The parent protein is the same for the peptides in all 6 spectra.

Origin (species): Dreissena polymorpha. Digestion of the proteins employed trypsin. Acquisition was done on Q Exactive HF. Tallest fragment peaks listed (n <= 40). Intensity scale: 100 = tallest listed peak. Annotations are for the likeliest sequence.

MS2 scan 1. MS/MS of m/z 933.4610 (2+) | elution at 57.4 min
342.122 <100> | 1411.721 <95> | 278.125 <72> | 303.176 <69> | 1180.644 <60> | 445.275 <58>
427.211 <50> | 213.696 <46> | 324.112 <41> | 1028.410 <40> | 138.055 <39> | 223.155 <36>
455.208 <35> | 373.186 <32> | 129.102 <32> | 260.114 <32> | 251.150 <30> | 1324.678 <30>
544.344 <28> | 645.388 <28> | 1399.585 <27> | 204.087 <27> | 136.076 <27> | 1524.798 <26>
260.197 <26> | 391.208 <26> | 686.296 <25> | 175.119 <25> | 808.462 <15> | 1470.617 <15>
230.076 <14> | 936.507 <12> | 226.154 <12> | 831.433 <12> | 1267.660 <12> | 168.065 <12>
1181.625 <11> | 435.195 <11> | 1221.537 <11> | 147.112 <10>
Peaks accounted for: 342.122 (b3); 1411.721 (y13); 278.125 (b3-CH4SO); 1180.644 (y10); 445.275 (y4); 427.211 (a4); 324.112 (b3-H2O); 223.155 (HI-CO internal); 455.208 (b4); 373.186 (PFQ internal); 129.102 (y1-H2O); 251.150 (HI internal); 1324.678 (y12); 544.344 (y5); 645.388 (y6); 136.076 (immonium Y); 1524.798 (y14); 260.197 (y2); 391.208 (b4-CH4SO); 686.296 (b7); 808.462 (y7); 936.507 (y8); 831.433 (y15++); 1267.660 (y11); 1221.537 (b11); 147.112 (y1)
What it could be: {"GM(ox)HISGSPFQYTVGQLK": "very strong"}

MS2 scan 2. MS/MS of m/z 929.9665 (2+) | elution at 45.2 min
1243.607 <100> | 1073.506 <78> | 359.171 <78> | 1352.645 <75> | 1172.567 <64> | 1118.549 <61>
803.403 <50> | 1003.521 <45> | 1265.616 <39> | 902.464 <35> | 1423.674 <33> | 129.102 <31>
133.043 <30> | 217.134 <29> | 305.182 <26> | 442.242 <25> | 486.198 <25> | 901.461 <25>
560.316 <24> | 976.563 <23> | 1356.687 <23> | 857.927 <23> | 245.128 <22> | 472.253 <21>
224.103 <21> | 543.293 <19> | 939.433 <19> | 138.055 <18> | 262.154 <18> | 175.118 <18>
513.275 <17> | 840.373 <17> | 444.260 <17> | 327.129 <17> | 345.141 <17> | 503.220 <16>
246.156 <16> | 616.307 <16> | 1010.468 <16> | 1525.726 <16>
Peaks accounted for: 1243.607 (y12); 1073.506 (y10); 359.171 (PFN internal); 1172.567 (y11); 129.102 (y1-H2O); 305.182 (y3); 442.242 (y4); 486.198 (b5-NH3); 901.461 (y8); 1356.687 (y13); 857.927 (y16++); 472.253 (PFNI internal); 224.103 (b3-H2O); 543.293 (PFNIA internal); 513.275 (y5); 503.220 (b5); 616.307 (b6)
What it could be: {"GSPFNIAVGDKEMAHASK": "strong"}

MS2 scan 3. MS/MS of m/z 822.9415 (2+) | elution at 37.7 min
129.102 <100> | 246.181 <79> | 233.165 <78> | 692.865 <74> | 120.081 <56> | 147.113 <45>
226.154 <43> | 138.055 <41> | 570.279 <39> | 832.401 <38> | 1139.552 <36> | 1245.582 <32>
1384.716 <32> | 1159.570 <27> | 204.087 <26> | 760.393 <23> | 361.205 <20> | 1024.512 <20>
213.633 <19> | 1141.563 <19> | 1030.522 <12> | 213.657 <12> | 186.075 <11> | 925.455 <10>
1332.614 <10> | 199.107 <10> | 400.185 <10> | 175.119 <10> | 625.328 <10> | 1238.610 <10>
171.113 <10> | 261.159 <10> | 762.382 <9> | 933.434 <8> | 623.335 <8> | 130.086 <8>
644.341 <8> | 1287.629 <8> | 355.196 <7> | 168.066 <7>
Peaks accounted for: 129.102 (y1-H2O); 246.181 (y2); 233.165 (a2); 692.865 (y12++); 120.081 (immonium F); 147.113 (y1); 226.154 (PK internal); 1384.716 (y12); 1159.570 (y10); 760.393 (y6); 361.205 (y3); 1141.563 (y10-H2O); 1030.522 (y9); 625.328 (PKENGV internal); 261.159 (b2); 623.335 (y5); 130.086 (y1-NH3); 644.341 (y11++); 355.196 (PKE internal)
What it could be: {"FIPKENGVHYVDVK": "very strong"}

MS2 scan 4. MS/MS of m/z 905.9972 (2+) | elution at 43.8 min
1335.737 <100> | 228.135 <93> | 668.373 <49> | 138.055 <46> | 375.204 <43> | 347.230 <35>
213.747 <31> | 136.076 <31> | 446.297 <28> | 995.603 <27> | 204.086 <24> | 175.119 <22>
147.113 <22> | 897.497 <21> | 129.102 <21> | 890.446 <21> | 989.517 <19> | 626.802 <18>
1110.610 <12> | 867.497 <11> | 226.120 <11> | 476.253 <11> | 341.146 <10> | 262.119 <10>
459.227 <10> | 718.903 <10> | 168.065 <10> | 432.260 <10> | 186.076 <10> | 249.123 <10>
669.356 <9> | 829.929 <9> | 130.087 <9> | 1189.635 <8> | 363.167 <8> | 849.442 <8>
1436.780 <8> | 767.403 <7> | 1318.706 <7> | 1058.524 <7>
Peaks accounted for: 1335.737 (y12); 228.135 (b2); 668.373 (y12++); 375.204 (b3); 347.230 (y3); 446.297 (y4); 995.603 (y9); 147.113 (y1); 897.497 (prec-NH3++); 129.102 (y1-H2O); 626.802 (b11++); 1110.610 (y10); 867.497 (y8); 226.120 (PQ internal); 476.253 (b4); 341.146 (PQD internal); 262.119 (NF internal); 459.227 (b4-NH3); 718.903 (y13++); 249.123 (FT internal); 130.087 (y1-NH3); 363.167 (NFT internal); 849.442 (y15++); 1436.780 (y13); 767.403 (b14-H2O++); 1318.706 (y12-NH3)
What it could be: {"INFTPQDKGNHIVSIK": "very strong"}

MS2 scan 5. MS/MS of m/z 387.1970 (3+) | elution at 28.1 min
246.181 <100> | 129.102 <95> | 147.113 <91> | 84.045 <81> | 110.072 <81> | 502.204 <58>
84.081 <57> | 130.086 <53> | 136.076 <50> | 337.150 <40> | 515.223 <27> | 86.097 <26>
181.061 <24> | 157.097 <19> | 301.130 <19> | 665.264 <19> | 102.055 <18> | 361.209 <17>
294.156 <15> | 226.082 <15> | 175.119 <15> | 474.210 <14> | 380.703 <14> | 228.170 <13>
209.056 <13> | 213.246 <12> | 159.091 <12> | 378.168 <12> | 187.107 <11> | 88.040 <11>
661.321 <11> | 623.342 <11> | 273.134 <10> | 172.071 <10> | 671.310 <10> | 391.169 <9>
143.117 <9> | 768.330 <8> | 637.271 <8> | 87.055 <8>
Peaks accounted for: 246.181 (y2); 129.102 (y1-H2O); 147.113 (y1); 84.045 (immonium E-H2O); 110.072 (immonium H); 84.081 (immonium K-NH3); 130.086 (y1-NH3); 136.076 (immonium Y); 515.223 (HYVD internal); 102.055 (a1); 361.209 (y3); 294.156 (GVH internal); 226.082 (b2-H2O); 380.703 (y6++); 228.170 (y2-H2O); 378.168 (YVD internal); 88.040 (immonium D); 623.342 (y5); 87.055 (immonium N)
What it could be: {"ENGVHYVDVK": "very strong"}

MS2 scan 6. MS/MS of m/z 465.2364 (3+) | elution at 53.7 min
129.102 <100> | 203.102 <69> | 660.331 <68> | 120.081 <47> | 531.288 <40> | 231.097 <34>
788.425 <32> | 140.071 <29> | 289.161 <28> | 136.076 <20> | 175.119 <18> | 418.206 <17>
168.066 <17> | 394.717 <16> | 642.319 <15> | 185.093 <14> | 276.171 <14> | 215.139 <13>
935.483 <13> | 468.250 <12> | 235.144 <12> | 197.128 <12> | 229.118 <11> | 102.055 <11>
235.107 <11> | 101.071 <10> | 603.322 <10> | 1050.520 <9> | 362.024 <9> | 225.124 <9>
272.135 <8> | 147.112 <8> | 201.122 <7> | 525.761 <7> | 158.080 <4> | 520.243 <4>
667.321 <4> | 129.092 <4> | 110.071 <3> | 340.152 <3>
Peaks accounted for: 203.102 (a2); 660.331 (y5); 120.081 (immonium F); 531.288 (y4); 231.097 (b2); 788.425 (y6); 289.161 (y2); 175.119 (y1); 418.206 (y3); 394.717 (y6++); 642.319 (y5-H2O); 276.171 (FK internal); 468.250 (y7++); 229.118 (LD internal); 102.055 (immonium E); 1050.520 (y8); 272.135 (y2-NH3); 201.122 (LD-CO internal); 525.761 (y8++); 520.243 (DFKE internal)
What it could be: {"TELDFKELENR": "very strong"}

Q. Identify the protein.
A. Filamin-A (DPMN_032751, A0A9D4RKE0).

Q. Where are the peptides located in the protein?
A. GSPFNIAVGDKEMAHASK (240-257), TELDFKELENR (297-307), INFTPQDKGNHIVSIK (409-424), GMHISGSPFQYTVGQLK (427-443), FIPKENGVHYVDVK (601-614), ENGVHYVDVK (605-614).

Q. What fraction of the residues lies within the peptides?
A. 76 of the 916 residues, or 8%.